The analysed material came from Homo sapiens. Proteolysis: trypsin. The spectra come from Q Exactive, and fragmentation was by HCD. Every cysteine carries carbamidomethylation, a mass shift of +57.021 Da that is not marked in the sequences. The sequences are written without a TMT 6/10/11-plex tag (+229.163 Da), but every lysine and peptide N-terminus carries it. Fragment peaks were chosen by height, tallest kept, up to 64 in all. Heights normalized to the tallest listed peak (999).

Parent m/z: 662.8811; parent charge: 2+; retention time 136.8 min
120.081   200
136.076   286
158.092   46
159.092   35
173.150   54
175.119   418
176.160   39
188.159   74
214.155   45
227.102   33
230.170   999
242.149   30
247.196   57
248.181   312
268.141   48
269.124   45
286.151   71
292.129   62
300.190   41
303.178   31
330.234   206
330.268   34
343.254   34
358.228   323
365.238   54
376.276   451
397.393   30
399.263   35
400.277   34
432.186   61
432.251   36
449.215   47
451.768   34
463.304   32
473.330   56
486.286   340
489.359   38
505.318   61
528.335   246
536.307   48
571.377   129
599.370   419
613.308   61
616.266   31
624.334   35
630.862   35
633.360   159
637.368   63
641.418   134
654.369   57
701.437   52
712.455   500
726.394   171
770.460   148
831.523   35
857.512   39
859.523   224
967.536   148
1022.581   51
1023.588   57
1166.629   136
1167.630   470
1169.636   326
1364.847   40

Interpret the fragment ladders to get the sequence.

The precursor's neutral mass is 1323.748 Da, given m/z 662.8811 and charge 2+.

Series: y; read from: C-terminus; start: water plus a proton (19.018):
y1 175.119: +156.101 = R
y2 303.178: +128.059 = Q
y4 613.308: +310.130 = tentatively F + Y, order unknown
y5 726.394: +113.086 = L/I
y7 967.536: +241.142 = tentatively L/I + Q, order unknown
Between the last y ion and the whole peptide (MH+): 357.22 = Q with the terminal +229.16

b series | from N-terminus | start H+ (1.007):
b1 358.228: +357.221 = Q with the terminal +229.16
b2 486.286: +128.058 = Q
b3 599.370: +113.084 = L/I
b4 712.455: +113.085 = L/I
b5 859.523: +147.068 = F
b6 1022.581: +163.058 = Y
What is left from the last b ion to MH+ less water: 284.16 = tentatively Q + R, order unknown

Peptide match QQILFYQR; calc. mass 1323.750 Da. The steps do not tell L from I, so the letters chosen there are not shown by the ladders.

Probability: 99%
Assignments:
mz,ion
230.17,tag ion
712.46,b4
599.37,b3
175.12,y1
486.29,b2
358.23,b1
136.08,immonium Y
859.52,b5
330.23,a1
120.08,immonium F
726.39,y5
967.54,y7
571.38,a3
286.15,y2-NH3
292.13,int YQ
613.31,y4
654.37,precursor-NH3 2+
1023.59,b6 isotope
1022.58,b6
449.22,y3-NH3
158.09,y1-NH3
214.16,int QI-CO
831.52,a5
303.18,y2
242.15,int QI